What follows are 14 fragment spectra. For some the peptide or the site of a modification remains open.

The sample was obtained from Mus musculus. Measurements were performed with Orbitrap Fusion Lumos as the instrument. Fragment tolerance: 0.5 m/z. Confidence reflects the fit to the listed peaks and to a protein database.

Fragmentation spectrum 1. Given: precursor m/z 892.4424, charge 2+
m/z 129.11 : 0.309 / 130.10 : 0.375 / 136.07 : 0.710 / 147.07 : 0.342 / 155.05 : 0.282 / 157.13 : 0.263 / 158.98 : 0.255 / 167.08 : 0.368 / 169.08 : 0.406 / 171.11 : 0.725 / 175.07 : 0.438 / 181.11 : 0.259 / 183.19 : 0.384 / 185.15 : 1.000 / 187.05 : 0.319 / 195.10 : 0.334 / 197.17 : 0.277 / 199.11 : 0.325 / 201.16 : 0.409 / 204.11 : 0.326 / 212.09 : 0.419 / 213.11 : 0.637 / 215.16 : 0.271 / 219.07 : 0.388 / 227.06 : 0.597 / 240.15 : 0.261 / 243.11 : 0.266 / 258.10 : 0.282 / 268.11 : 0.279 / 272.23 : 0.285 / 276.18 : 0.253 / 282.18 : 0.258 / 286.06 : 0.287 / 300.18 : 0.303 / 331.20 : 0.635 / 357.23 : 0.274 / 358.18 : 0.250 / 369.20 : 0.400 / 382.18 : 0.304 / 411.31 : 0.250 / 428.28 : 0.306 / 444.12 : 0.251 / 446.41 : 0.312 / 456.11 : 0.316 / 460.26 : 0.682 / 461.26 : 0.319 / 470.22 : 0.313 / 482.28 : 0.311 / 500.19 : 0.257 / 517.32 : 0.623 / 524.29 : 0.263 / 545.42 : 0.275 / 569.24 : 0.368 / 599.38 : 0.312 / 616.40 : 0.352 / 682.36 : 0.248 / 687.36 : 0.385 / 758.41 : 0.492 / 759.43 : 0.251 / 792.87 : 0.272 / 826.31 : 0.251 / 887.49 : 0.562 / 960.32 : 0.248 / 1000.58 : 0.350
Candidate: VLSTS(+79.97)TDLEAAVADALK
Confidence: tentative
Runners-up: VLST(+79.97)STDLEAAVADALK [speculative]; VLSTST(+79.97)DLEAAVADALK [speculative]; VLS(+79.97)TSTDLEAAVADALK [speculative]
The fragments leave the site open.
Source protein: CLIP-associating protein 1 (Clasp1, Q80TV8)
Peaks accounted for under the best match:
y1: 147.07
y3: 331.20
y5: 517.32
y6: 616.40
y7: 687.36
y8: 758.41
y9: 887.49
y9++: 444.12
y10: 1000.58
b2: 213.11
b3: 300.18
y1-H2O: 129.11
y2-NH3: 243.11
b2-H2O: 195.10
b3-H2O: 282.18
b5-H3PO4: 470.22
a2: 185.15
a3: 272.23
y8 isotope: 759.43

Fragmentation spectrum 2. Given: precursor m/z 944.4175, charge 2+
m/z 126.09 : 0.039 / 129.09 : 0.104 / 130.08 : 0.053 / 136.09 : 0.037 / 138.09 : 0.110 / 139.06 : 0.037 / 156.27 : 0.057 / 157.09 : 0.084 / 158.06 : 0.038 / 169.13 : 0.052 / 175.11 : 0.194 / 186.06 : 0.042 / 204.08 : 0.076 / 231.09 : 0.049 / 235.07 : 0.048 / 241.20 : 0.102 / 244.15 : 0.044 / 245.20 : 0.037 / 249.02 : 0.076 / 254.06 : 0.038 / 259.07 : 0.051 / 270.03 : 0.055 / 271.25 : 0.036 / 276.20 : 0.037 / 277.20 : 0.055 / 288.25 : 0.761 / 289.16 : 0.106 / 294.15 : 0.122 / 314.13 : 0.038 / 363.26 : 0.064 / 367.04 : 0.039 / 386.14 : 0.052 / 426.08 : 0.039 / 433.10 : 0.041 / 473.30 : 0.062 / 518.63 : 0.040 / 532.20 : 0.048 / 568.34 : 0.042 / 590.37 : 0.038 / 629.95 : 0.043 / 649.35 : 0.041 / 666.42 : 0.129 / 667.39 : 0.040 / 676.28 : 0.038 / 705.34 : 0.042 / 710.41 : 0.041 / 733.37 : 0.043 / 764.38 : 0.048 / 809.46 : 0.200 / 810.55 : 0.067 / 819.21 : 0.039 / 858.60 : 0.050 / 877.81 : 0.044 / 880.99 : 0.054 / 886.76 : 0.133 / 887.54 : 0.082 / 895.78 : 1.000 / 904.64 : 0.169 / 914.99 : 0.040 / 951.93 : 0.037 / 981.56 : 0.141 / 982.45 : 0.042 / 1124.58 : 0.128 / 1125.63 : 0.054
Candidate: RHS(+79.97)TSDLSDATFSDIR
Confidence: fair
Runners-up: RHSTS(+79.97)DLSDATFSDIR [speculative]; RHST(+79.97)SDLSDATFSDIR [speculative]
The fragments leave the site open.
Source protein: Rho GTPase-activating protein 23 (Arhgap23, Q69ZH9)
Peaks accounted for under the best match:
y1: 175.11
y2: 288.25
y7: 809.46
y10: 1124.58
b2: 294.15
b5: 649.35
b6: 764.38
y1-H2O: 157.09
y3-NH3: 386.14
y4-NH3: 473.30
b2-H2O: 276.20
b2-NH3: 277.20
b3-H3PO4: 363.26
b6-H3PO4: 666.42
b9-H3PO4: 981.56
a1: 129.09
a3: 433.10
parent-H3PO4++: 895.78
b6-H3PO4 isotope: 667.39
y7 isotope: 810.55
b9-H3PO4 isotope: 982.45
y10 isotope: 1125.63

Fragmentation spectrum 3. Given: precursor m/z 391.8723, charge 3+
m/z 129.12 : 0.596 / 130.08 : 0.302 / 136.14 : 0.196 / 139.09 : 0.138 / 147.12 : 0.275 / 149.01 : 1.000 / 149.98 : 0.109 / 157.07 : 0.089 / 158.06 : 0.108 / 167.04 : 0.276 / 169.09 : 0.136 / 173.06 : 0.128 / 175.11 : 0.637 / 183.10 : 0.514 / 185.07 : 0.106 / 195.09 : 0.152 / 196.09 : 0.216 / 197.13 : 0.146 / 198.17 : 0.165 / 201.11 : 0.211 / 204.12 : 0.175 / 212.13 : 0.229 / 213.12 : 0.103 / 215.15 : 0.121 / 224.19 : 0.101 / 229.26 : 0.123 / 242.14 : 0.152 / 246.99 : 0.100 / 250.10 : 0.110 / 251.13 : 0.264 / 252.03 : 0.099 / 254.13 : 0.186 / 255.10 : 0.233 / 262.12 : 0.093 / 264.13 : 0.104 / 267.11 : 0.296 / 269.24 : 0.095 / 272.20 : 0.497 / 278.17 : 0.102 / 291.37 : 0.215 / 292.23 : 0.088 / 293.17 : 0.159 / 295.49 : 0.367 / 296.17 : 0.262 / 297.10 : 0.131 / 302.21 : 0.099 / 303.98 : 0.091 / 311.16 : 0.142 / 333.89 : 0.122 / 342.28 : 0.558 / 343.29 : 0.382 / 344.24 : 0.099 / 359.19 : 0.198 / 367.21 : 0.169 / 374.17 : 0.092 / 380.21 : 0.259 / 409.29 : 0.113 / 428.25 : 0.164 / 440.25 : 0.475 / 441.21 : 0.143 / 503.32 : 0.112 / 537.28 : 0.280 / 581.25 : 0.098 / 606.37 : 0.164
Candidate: EVIKS(+79.97)PPAPR
Confidence: firm
Source protein: SAM and SH3 domain-containing protein 1 (Sash1, P59808)
Order taken from the database: E1-I3, K4-S5, P7-A8
Peaks accounted for:
y1: 175.11
y2: 272.20
y4: 440.25
y5: 537.28
y5++: 269.24
b3: 342.28
y1-H2O: 157.07
y1-NH3: 158.06
y2-H2O: 254.13
y2-NH3: 255.10
y6-H3PO4: 606.37
a2: 201.11
y4 isotope: 441.21

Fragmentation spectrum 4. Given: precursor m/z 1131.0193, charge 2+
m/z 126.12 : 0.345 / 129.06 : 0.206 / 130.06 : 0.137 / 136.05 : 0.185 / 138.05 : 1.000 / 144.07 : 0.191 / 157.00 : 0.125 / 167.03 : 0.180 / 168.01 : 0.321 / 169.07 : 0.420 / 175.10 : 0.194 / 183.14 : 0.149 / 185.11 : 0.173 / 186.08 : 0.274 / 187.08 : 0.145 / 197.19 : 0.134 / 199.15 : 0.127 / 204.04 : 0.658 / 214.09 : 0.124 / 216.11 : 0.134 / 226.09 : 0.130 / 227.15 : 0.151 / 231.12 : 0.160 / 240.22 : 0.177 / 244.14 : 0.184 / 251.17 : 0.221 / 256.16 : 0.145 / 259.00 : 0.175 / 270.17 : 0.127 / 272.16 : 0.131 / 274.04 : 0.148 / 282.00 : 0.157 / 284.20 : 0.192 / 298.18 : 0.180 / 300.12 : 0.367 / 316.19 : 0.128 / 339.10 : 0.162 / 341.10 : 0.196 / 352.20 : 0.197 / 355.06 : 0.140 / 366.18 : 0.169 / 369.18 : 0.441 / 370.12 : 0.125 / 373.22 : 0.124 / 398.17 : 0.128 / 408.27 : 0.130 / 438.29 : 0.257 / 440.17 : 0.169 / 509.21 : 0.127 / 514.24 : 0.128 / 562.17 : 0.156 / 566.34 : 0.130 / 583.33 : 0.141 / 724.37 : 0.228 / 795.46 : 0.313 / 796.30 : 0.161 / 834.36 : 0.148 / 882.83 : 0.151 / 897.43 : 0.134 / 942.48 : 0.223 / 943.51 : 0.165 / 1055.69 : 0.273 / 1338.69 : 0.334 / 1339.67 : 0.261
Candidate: not identified

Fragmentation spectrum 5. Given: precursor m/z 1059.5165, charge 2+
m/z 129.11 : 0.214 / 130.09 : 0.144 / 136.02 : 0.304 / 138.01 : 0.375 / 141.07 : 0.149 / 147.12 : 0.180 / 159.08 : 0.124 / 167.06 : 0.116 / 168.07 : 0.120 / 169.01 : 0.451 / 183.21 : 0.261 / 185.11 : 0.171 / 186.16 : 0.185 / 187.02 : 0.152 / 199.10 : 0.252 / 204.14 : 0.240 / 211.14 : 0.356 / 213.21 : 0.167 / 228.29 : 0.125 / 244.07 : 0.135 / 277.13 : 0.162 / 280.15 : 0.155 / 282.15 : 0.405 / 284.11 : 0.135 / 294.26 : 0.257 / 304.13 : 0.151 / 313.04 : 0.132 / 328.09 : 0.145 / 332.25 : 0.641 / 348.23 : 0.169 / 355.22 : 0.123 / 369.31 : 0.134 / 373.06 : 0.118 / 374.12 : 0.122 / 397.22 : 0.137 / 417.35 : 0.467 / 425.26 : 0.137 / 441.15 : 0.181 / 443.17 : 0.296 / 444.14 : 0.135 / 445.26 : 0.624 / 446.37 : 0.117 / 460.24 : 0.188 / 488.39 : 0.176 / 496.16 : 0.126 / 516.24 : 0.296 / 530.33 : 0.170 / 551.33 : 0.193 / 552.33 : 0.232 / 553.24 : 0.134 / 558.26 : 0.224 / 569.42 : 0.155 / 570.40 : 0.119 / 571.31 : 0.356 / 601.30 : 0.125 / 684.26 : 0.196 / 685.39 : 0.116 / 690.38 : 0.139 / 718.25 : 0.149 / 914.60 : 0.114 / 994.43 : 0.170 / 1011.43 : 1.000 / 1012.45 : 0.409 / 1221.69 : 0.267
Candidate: LPAYLATS(+79.97)PIPTEDQFFK
Confidence: fair
Runners-up: LPAYLAT(+79.97)SPIPTEDQFFK [speculative]
The fragments leave the site open.
Source protein: Phosphatidate phosphatase LPIN2 (Lpin2, Q99PI5)
Peaks accounted for under the best match:
y1: 147.12
y2: 294.26
y3: 441.15
y4: 569.42
y5: 684.26
y8: 1011.43
y10: 1221.69
b2: 211.14
b3: 282.15
b4: 445.26
b5: 558.26
b9: 994.43
y1-H2O: 129.11
y2-NH3: 277.13
y4-H2O: 551.33
a2: 183.21
a5: 530.33
a6: 601.30
imm Y: 136.02
b4 isotope: 446.37
y8 isotope: 1012.45

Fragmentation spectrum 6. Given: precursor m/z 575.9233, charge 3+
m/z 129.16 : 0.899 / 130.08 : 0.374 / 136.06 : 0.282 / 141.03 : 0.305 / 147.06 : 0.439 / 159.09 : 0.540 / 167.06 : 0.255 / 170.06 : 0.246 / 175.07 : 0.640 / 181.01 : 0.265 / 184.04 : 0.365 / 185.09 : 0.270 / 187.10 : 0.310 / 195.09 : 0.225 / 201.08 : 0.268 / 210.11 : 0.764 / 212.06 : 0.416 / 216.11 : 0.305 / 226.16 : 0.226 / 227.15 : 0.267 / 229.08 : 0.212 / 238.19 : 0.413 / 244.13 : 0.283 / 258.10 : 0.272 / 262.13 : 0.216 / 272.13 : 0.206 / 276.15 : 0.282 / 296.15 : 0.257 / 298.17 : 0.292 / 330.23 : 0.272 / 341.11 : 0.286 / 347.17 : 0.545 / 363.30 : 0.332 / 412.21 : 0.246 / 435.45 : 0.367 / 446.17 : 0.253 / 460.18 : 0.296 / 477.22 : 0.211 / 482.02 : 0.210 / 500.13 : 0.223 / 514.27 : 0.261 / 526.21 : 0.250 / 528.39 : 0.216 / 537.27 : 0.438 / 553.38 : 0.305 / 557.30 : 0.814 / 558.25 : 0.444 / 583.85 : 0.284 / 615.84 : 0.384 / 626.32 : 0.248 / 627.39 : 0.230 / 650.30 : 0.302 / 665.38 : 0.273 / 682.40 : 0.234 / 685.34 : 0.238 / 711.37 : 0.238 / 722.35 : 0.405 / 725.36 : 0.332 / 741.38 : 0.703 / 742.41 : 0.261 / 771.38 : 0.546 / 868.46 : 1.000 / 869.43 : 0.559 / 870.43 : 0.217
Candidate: unknown

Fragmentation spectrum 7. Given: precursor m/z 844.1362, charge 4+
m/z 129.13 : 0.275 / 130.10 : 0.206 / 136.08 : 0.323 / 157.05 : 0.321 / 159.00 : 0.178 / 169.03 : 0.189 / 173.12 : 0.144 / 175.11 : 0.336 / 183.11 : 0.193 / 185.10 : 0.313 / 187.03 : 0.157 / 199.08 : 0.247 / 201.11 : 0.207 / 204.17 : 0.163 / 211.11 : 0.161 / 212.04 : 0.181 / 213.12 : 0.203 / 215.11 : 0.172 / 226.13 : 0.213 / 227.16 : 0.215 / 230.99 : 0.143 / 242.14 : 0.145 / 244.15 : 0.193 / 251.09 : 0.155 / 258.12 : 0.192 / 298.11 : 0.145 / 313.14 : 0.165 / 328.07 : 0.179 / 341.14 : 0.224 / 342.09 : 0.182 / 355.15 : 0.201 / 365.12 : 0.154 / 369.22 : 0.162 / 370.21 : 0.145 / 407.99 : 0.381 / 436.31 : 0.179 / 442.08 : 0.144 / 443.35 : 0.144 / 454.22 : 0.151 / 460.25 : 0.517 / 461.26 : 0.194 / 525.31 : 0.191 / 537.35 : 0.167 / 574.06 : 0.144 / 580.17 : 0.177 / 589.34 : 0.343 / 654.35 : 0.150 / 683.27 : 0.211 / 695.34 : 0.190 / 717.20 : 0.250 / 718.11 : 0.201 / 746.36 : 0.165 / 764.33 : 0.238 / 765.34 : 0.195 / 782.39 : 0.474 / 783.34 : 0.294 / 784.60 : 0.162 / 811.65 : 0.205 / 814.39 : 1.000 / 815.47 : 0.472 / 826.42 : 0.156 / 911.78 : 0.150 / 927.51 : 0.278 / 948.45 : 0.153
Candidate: unidentified

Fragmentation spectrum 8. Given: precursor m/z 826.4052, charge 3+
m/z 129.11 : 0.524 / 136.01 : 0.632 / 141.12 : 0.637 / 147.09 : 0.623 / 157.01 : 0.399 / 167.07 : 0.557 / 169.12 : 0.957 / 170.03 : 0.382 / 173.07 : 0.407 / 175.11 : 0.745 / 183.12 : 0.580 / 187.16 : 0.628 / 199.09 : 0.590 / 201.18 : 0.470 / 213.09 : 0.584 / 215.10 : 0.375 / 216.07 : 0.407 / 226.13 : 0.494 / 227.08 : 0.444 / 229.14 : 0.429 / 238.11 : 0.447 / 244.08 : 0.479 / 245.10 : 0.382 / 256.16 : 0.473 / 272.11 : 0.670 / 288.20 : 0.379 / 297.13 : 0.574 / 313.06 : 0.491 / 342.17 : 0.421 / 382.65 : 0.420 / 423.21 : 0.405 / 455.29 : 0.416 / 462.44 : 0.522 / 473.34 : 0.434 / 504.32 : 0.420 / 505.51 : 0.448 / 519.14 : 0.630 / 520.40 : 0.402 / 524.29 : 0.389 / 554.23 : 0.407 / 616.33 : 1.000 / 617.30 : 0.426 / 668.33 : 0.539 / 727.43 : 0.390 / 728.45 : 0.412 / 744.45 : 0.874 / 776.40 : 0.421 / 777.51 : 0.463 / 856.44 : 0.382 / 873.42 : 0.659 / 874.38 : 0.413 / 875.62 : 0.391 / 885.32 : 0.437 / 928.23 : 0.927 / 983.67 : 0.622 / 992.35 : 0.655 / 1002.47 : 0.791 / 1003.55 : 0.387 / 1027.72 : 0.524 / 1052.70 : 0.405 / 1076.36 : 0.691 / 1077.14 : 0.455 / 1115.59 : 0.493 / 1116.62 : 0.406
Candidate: no confident match

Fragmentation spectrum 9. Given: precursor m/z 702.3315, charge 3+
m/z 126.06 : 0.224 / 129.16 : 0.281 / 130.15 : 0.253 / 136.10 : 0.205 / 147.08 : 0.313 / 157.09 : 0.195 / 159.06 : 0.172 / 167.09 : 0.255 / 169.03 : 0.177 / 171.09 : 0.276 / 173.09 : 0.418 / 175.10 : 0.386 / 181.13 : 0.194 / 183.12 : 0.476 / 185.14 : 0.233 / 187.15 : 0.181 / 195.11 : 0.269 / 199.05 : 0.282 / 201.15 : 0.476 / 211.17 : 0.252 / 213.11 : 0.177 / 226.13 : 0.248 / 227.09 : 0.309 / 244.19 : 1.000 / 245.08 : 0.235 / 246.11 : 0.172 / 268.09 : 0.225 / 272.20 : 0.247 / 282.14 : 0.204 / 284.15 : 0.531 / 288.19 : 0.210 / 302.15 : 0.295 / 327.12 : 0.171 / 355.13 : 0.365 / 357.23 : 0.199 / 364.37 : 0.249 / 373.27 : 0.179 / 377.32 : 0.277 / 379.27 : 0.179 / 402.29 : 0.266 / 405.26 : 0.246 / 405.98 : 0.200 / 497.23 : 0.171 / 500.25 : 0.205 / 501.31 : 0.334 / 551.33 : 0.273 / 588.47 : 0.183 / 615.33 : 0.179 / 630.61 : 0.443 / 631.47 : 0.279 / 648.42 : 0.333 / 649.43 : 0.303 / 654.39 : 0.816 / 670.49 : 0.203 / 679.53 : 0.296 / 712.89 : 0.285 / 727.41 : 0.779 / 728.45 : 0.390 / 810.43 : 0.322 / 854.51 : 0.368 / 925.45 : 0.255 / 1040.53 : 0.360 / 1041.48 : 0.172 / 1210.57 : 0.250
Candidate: AETAPLPTSVDDT(+79.97)PEVLNR
Confidence: good
Source protein: Phosphatidate cytidylyltransferase 2 (Cds2, Q99L43)
Order taken from the database: A1-E2, P5-T13, P14-E15, L17-N18
Peaks accounted for:
y1: 175.10
y3: 402.29
y4: 501.31
y6: 727.41
y6++: 364.37
b2: 201.15
b3: 302.15
b4: 373.27
y1-H2O: 157.09
y7-H3PO4: 810.43
y8-H3PO4: 925.45
y9-H3PO4: 1040.53
y13-H3PO4++: 712.89
b2-H2O: 183.12
b3-H2O: 284.15
b4-H2O: 355.13
a2: 173.09
y6 isotope: 728.45
y9-H3PO4 isotope: 1041.48

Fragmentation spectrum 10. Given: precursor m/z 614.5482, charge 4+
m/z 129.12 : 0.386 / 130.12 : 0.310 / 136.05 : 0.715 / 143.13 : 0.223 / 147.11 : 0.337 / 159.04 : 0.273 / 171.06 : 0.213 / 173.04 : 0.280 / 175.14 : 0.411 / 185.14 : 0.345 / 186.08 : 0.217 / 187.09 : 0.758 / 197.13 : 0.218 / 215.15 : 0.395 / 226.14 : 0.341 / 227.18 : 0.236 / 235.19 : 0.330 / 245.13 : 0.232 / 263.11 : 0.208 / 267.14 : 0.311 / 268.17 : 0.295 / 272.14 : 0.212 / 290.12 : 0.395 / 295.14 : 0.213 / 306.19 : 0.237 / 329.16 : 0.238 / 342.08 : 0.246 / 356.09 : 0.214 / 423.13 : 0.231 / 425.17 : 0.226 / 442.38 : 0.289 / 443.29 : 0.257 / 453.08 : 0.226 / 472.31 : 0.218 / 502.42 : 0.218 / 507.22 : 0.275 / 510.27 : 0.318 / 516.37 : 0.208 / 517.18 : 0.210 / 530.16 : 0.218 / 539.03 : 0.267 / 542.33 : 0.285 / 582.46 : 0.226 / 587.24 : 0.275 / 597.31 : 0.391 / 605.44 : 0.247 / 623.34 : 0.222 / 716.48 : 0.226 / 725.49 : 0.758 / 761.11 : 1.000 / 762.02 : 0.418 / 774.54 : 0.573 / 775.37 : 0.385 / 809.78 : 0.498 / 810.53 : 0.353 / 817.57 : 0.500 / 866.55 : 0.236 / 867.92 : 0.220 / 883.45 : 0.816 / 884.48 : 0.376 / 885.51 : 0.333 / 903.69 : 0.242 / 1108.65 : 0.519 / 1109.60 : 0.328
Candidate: TGMYVATLAGSQS(+79.97)PKPLMVHMR
Confidence: good
Runners-up: TGMYVATLAGS(+79.97)QSPKPLMVHMR [speculative]
The fragments leave the site open.
Source protein: Sodium-dependent proline transporter (Slc6a7, Q6PGE7)
Order taken from the database: T1-G2, V5-A6, T7-L8, G10-S13, P14-K15, P16-M18, V19-H20
Peaks accounted for under the best match:
y1: 175.14
y2: 306.19
y4: 542.33
y7: 883.45
y7++: 442.38
y9: 1108.65
y13++: 774.54
y14++: 809.78
b2: 159.04
b3: 290.12
b4: 453.08
b6: 623.34
y13-H3PO4++: 725.49
y15-H3PO4++: 817.57
y17-H3PO4++: 903.69
b3-H2O or y4++: 272.14
y3-H2O or a4: 425.17
y14-H3PO4++ or b21+++: 761.11
y15++ or y7-NH3: 866.55
imm Y: 136.05
y7 isotope: 884.48
y9 isotope: 1109.60

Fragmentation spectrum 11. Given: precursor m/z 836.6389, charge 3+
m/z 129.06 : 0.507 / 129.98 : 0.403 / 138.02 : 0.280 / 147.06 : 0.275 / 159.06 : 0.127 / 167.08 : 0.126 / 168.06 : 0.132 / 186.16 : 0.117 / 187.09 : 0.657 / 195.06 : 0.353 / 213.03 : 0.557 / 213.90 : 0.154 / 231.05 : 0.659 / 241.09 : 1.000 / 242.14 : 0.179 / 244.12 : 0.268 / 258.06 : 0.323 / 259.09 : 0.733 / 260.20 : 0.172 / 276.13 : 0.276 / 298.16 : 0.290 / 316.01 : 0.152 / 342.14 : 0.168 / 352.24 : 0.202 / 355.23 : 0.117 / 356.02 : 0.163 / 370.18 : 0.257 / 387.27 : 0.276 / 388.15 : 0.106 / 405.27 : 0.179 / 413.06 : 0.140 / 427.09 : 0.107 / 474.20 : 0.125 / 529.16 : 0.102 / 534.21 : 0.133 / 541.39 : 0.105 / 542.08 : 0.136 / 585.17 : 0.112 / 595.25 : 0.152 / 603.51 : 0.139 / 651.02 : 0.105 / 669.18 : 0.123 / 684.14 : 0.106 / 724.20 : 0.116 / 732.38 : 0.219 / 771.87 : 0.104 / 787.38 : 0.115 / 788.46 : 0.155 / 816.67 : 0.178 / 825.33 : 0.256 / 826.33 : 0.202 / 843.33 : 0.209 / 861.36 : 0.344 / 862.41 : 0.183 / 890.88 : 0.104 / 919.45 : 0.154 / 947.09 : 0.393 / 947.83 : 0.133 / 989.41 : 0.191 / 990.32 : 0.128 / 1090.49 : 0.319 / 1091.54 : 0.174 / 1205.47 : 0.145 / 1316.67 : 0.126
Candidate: no peptide assigned

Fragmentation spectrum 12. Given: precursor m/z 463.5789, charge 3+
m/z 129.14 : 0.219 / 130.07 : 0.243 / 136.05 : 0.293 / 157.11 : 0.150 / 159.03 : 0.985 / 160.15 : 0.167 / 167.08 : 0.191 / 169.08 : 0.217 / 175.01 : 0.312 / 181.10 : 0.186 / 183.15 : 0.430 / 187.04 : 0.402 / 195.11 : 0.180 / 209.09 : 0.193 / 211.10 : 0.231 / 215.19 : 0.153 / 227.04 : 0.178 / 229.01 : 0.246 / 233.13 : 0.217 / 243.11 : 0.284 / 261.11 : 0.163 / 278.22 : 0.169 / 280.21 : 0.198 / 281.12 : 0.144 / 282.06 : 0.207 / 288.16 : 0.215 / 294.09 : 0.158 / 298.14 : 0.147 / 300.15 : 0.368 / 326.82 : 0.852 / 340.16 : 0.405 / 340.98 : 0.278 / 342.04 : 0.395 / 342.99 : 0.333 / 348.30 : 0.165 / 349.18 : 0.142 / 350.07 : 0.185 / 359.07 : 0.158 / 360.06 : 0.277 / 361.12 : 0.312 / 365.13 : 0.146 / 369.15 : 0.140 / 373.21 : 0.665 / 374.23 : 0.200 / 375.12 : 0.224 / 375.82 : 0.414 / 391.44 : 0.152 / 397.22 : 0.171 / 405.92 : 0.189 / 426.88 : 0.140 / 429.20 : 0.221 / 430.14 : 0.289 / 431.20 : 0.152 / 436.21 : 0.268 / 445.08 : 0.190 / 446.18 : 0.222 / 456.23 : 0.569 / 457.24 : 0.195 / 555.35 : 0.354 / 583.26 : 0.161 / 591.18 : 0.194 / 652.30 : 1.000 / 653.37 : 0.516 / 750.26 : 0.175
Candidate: SVIEPLPVT(+79.97)PTR
Confidence: firm
Source protein: Serine/threonine-protein kinase PAK 1 (Pak1, O88643)
Order taken from the database: S1-V2, P5-L6, P7-T9, P10-T11
Peaks accounted for:
y1: 175.01
y3: 373.21
y6: 750.26
y6++: 375.82
b2: 187.04
b3: 300.15
b4: 429.20
y1-H2O: 157.11
y4-H3PO4: 456.23
y5-H3PO4: 555.35
y6-H3PO4++: 326.82
b2-H2O: 169.08
a2: 159.03
y3 isotope: 374.23
y4-H3PO4 isotope: 457.24

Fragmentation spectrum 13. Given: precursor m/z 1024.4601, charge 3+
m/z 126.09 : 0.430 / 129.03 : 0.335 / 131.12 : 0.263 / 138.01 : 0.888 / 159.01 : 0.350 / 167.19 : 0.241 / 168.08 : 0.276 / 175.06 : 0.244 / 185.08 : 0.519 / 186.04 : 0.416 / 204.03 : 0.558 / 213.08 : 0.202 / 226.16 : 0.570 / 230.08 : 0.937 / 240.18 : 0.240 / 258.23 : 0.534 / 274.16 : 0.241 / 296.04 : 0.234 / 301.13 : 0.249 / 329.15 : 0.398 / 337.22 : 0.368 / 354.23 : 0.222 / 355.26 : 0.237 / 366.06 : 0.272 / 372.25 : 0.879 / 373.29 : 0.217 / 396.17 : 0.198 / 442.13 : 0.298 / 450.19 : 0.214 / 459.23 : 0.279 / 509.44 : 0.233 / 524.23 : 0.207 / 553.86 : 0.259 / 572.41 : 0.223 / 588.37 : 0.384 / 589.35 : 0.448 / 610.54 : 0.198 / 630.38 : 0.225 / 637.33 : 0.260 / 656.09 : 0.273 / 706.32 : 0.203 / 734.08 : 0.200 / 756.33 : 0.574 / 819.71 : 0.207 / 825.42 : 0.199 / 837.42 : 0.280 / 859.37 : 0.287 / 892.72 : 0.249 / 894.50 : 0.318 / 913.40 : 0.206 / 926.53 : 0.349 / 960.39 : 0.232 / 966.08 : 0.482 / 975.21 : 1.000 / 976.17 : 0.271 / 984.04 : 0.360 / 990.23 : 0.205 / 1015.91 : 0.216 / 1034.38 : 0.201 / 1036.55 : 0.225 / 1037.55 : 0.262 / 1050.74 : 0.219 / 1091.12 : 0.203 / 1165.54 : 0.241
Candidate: no peptide assigned

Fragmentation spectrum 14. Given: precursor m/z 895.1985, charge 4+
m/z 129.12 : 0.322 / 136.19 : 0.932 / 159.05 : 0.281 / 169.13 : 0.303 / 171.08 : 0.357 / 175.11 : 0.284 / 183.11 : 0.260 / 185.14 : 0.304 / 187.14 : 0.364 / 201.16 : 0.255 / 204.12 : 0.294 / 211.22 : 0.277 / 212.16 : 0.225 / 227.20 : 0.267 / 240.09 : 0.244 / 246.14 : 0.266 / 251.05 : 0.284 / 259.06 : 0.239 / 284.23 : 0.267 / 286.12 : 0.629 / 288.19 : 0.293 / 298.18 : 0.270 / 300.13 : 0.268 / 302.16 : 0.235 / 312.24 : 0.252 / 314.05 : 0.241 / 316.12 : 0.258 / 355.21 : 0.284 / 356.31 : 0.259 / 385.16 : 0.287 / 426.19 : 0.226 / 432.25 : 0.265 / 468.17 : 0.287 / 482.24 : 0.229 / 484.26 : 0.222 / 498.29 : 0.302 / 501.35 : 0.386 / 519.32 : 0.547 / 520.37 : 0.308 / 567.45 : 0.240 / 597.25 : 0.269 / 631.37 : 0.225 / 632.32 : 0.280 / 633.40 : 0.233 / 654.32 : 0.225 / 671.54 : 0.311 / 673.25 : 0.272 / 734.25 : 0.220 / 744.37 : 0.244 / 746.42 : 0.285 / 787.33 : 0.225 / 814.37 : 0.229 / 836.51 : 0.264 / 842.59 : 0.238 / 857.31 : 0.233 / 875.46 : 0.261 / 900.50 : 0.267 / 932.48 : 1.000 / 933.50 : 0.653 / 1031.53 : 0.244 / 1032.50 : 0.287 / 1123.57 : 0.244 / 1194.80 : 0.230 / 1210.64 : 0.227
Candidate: no confident match